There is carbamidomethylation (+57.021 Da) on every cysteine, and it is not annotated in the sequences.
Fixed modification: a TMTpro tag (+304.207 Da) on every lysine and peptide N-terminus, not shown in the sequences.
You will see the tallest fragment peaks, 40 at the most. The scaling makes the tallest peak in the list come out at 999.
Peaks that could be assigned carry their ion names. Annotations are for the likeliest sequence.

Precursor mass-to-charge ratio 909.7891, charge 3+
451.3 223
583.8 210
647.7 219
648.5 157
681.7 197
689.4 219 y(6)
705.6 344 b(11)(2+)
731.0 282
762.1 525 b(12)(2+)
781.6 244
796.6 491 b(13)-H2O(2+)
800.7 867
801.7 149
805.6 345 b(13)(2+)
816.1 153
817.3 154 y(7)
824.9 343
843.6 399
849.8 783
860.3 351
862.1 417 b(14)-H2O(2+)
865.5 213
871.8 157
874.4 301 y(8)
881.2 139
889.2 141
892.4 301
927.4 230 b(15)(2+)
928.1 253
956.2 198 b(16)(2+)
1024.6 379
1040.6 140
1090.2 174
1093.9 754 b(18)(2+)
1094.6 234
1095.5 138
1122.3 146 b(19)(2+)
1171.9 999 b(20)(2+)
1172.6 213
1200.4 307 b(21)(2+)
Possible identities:
1) AFMEALQAGADISMIGQFGVGFY	possible, 60%

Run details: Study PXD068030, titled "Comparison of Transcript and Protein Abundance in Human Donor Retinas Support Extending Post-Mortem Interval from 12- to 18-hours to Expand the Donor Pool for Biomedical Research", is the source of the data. Biological source: Homo sapiens. Sample conditions: material: retina (macular punch inferior to fovea); mixed in multiplex: post-mortem interval 12 h and 18 h, 7 donors; fraction: high pH fraction 90% acetonitrile. Protein digestion was performed with trypsin. Instrument: Orbitrap Eclipse (fragmentation by CID). Fragments were measured at unit resolution, so match them within 0.5 m/z.